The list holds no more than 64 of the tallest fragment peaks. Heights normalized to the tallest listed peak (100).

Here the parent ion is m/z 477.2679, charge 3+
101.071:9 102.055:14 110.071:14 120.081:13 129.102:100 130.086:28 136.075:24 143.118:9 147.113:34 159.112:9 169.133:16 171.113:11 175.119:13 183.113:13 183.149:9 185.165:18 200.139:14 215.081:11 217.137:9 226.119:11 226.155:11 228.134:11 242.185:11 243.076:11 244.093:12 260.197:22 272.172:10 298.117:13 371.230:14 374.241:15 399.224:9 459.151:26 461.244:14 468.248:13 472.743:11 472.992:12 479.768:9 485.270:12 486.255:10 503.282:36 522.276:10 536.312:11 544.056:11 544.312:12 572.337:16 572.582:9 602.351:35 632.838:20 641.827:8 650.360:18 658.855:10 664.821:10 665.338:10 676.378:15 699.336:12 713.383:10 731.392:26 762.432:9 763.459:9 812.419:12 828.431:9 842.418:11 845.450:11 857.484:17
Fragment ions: y1 at 147.113 | y2 at 260.197 | y3 at 374.241 | y4 at 503.282 | y5 at 602.351 | y6 at 731.392 | y11(2+) at 658.855 | b2 at 242.185 | b3 at 371.230 | y1-H2O at 129.102 | y1-NH3 at 130.086 | y4-H2O at 485.270 | y4-NH3 at 486.255 | y6-H2O at 713.383 | y7-NH3 at 842.418 | imm. Q at 101.071 | imm. E at 102.055
Assignment: IKELSQEVENLK
Probability: 99%
PTMs: none
Matched intensity: 40%
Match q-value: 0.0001
Source protein: Filamin A-interacting protein 1-like (Filip1l, Q6P6L0)
Position in protein: 623-634
Precursor neutral mass: 1428.782 Da
Residues whose order the peaks leave open: L4-Q6

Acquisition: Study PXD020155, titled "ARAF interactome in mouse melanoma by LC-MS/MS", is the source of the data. The analysed material came from Mus musculus. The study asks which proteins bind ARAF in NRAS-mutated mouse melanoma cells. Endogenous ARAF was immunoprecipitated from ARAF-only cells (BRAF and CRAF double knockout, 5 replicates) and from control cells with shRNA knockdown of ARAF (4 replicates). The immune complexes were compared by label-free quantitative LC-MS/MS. Experimental condition: strain: NRAS-mutated mouse melanoma cells; material: cultured melanoma cells; medium: HAM F-12 with 10% fetal bovine serum; extract: anti-ARAF immunoprecipitation, on-bead tryptic digest. Digestion enzyme: trypsin. Tandem mass spectra were obtained on Q Exactive HF-X by means of HCD fragmentation.